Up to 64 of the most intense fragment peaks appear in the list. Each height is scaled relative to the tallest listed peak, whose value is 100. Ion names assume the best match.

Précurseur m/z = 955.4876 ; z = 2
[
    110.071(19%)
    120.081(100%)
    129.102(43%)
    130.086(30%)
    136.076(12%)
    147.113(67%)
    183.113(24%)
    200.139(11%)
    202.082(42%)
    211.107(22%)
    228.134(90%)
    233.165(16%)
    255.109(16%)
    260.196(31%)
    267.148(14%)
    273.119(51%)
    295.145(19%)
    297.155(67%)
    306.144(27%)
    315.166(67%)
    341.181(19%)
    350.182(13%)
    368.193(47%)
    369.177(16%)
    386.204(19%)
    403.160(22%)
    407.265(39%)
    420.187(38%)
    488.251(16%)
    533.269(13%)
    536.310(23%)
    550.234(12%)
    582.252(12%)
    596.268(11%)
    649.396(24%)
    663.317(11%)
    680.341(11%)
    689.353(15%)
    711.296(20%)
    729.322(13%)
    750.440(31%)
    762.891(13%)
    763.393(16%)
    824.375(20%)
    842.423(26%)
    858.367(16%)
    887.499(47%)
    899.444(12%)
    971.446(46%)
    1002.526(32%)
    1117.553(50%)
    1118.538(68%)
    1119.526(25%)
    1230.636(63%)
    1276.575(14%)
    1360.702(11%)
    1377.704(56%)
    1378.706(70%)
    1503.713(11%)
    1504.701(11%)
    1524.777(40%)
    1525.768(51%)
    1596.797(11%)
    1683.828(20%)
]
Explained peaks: imm(H) at 110.071, imm(F) at 120.081, y1-H2O at 129.102, y1-NH3 at 130.086, y1 at 147.113, a2 at 200.139, internal NS at 202.082, b2-NH3 at 211.107, b2 at 228.134, internal NSA-H2O at 255.109, y2 at 260.196, internal FF-CO at 267.148, internal NSA at 273.119, internal FF at 295.145, b3-H2O at 297.155, internal SAF at 306.144, b3 at 315.166, b4-H2O at 368.193, b4-NH3 at 369.177, b4 at 386.204, y3 at 407.265, internal NSAF at 420.187, b5 at 533.269, y4 at 536.310, y5 at 649.396, b6-NH3 at 663.317, b6 at 680.341, y11 2+ at 689.353, y6 at 750.440, y12 2+ at 762.891, y12 2+ isotope at 763.393, y7 at 887.499, y8 at 1002.526, y9 at 1117.553, y10 at 1230.636, y11 at 1377.704, y11 isotope at 1378.706, b13 at 1503.713, y12 at 1524.777, y12 isotope at 1525.768
Assignment: INSAFFLDDHTLEFLK
Posterior probability: 99%
Mods: none
Elemental formula: C90H132N20O26
Precursor error: -0.8 ppm
Intensity explained: 76%
Organism: Mus musculus
Observed mass: 1908.961 Da
Residues whose order the peaks leave open: I1-N2

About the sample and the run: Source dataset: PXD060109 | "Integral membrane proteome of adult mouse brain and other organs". The sample was taken from Mus musculus. Conditions of this sample: genotype: wild type; material: kidney; extract: integral membrane fraction (carbonate-extracted); time: adult. The digestion used trypsin.